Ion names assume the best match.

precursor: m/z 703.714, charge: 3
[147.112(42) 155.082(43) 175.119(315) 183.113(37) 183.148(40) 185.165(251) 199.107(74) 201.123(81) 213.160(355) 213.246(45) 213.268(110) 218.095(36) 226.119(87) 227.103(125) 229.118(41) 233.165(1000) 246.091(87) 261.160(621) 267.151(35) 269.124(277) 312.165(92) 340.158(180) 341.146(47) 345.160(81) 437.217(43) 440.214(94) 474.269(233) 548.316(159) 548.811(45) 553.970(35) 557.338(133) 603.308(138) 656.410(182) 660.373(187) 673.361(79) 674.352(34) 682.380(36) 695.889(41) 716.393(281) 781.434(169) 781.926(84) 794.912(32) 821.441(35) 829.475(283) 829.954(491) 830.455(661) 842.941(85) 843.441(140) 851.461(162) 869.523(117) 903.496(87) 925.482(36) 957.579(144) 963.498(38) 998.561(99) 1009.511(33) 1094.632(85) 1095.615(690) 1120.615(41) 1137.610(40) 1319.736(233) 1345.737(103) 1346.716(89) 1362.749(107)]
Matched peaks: none made
Candidates, best first: unassigned
Observed mass: 2108.120 Da

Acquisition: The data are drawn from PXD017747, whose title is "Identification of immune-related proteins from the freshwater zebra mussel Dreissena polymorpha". The sample was obtained from Dreissena polymorpha. Digestion was done with trypsin. The spectra were recorded on Q Exactive HF.